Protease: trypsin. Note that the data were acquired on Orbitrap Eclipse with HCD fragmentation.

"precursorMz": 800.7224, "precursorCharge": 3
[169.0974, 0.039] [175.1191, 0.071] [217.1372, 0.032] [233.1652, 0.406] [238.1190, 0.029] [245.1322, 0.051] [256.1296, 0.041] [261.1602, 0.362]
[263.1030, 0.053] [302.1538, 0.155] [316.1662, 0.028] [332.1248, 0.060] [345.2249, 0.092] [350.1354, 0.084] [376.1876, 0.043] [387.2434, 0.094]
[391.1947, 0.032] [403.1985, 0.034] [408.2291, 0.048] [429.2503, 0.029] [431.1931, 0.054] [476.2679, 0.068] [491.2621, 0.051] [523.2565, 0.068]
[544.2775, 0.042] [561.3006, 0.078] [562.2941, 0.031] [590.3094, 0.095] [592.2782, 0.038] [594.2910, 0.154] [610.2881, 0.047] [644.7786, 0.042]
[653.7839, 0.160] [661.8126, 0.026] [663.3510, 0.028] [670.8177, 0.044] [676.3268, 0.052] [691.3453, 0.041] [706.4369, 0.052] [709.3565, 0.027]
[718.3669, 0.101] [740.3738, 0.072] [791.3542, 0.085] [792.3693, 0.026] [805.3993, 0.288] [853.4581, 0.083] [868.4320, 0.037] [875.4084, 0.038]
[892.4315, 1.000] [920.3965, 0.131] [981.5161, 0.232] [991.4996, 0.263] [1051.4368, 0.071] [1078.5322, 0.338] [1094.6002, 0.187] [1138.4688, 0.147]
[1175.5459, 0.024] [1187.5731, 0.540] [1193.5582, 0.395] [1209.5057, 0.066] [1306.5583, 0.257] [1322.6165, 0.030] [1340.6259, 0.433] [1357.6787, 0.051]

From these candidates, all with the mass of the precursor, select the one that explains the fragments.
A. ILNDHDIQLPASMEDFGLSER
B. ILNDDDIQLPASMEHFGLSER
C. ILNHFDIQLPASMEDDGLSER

Answer: C

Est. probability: 0.99
Assigned peaks:
| m/z | ion |
|---|---|
| 175.1191 | y1+ |
| 238.1190 | int PAS-H2O |
| 256.1296 | int PAS |
| 376.1876 | int FDI |
| 391.1947 | y3+ |
| 491.2621 | b8++ |
| 544.2775 | y5-NH3+ |
| 561.3006 | y5+ |
| 644.7786 | y12-H2O++ |
| 653.7839 | y12++ |
| 676.3268 | y6+ |
| 740.3738 | b6+ |
| 791.3542 | y7+ |
| 805.3993 | b14++ |
| 853.4581 | b7+ |
| 920.3965 | y8+ |
| 981.5161 | b8+ |
| 1051.4368 | y9+ |
| 1094.6002 | b9+ |
| 1138.4688 | y10+ |
| 1209.5057 | y11+ |
| 1306.5583 | y12+ |
Likely interfering peptide: FLFDSVSSQNMGLR (2+), giving b2+ 261.1602, y3+ 345.2249, b3+ 408.2291, y4+ 476.2679, b4+ 523.2565, y5+ 590.3094, b5+ 610.2881, b6+ 709.3565, y6+ 718.3669, y8+ 892.4315, y9+ 991.4996, y10+ 1078.5322, y11+ 1193.5582, y12+ 1340.6259